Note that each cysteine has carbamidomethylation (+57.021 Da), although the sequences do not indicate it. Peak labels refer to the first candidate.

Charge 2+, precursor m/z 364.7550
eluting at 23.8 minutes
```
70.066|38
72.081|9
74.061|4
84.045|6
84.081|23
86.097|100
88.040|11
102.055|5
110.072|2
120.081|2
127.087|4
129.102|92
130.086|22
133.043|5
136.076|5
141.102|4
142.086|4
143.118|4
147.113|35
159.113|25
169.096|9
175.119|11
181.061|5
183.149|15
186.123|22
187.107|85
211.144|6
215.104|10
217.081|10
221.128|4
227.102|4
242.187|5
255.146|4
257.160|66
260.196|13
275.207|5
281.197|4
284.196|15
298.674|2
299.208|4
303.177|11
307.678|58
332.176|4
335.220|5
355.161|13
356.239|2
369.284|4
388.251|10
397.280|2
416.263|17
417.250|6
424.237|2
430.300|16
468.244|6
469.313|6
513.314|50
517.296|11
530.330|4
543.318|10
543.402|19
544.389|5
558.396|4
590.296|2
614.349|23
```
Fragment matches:
84.081  immonium K-NH3
86.097  immonium L/I
129.102  y1-H2O
130.086  y1-NH3
147.113  y1
169.096  b2-NH3
186.123  b2
242.187  y2-H2O
260.196  y2
281.197  b3-H2O
284.196  int. LGL
299.208  b3
356.239  prec-NH3++
397.280  int. LGLI
430.300  y4
469.313  b5
Best hit: GKLGLIK, 60%
Measured neutral mass: 727.495 Da

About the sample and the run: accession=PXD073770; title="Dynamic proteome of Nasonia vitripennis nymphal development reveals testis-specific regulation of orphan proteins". The biological material was derived from Nasonia vitripennis. Cleaved with trypsin. The spectra were recorded on Q Exactive HF.